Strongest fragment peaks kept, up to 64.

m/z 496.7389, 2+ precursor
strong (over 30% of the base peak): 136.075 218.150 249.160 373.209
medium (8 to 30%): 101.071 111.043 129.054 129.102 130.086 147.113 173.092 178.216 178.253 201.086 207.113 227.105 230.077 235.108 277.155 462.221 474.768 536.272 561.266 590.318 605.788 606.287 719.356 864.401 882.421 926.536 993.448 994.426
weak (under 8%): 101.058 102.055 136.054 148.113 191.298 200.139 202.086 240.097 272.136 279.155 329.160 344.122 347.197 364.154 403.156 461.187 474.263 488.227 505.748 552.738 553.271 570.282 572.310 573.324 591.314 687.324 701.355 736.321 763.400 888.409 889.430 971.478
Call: NDNLYPEK (probable)
Formula: C43H65N11O16 | Calculated mass: 991.4611 Da | Precursor mass error: +2.2 ppm | Explained intensity: 33% | Source protein: Ferredoxin-dependent glutamate synthase (gltB, M9PRB3) | Residues: 638-645
Marked peaks:
| m/z | ion |
|---|---|
| 102.055 | imm E |
| 129.102 | y1-H2O |
| 130.086 | y1-NH3 |
| 136.075 | imm Y |
| 147.113 | y1 |
| 202.086 | a2 |
| 230.077 | b2 |
| 344.122 | b3 |
| 373.209 | y3 |
| 488.227 | precursor-NH3^2 |
| 536.272 | y4 |
| 763.400 | y6 |

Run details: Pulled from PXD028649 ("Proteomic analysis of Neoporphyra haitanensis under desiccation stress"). The sample material stems from Pyropia haitanensis. Sample details: material: thalli; treatment: desiccation to 5% relative water content. Digested with trypsin. Fragmentation was carried out by HCD, with Orbitrap Fusion Lumos as the instrument.